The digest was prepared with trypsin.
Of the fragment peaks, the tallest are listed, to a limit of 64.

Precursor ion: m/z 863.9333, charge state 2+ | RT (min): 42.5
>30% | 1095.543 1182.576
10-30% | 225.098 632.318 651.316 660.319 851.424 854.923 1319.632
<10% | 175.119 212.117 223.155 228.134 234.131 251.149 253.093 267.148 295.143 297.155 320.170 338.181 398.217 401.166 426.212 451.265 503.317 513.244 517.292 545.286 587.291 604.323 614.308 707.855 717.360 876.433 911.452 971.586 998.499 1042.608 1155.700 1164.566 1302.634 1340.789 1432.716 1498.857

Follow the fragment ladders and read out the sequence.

From precursor m/z 863.9333 and charge 2+, the neutral mass comes to 1725.852 Da.

Beginning at water plus a proton (19.018), read the y ions from the C-terminus:
y1 175.119: +156.101 = R
y2 338.181: +163.062 = Y
y3 451.265: +113.084 = L/I
y ion 851.424: +400.159 = residues left unassigned
y ion 998.499: +147.075 = F
y ion 1095.543: +97.044 = P
y ion 1182.576: +87.033 = S
y ion 1319.632: +137.056 = H
y ion 1432.716: +113.084 = L/I
MH+ minus the last y ion: 294.14 = tentatively F + F

From the N-terminus, the b series, with one proton (1.007) as its origin:
b2 295.143: +294.136 = tentatively F + F
b4 545.286: +250.143 = possibly H + L/I (order not shown)
b5 632.318: +87.032 = S
b7 876.433: +244.115 = possibly F + P, or L/I + M (order not shown)

Putting the steps together: [gap 294.136]LHSPF[gap 400.159]LYR. This is not a full sequence. L stands for leucine or isoleucine, which have the same mass.

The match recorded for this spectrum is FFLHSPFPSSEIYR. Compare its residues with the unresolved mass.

The gap of 294.136 is FF, calculated 294.137.
The gap of 400.159 is PSSE, calculated 400.159.
Calculated mass 1725.851 Da; observed 1725.852 Da.

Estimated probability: 99%
Ions assigned: 1095.543 [y_9], 1182.576 [y_10], 854.923 [precursor-H2O^2], 632.318 [b_5], 1319.632 [y_11], 851.424 [y_7], 651.316 [y_11-H2O^2], 225.098 [int. HS], 660.319 [y_11^2], 517.292 [a_4], 267.148 [a_2], 295.143 [b_2], 545.286 [b_4], 338.181 [y_2], 251.149 [int. LH], 604.323 [a_5], 998.499 [y_8], 1164.566 [y_10-H2O], 175.119 [y_1], 223.155 [int. LH-CO], 1432.716 [y_12], 614.308 [b_5-H2O], 451.265 [y_3], 398.217 [int. FLH], 707.855 [y_12-H2O^2], 426.212 [y_7^2], 320.170 [y_2-H2O], 401.166 [int. PSSE], 876.433 [b_7]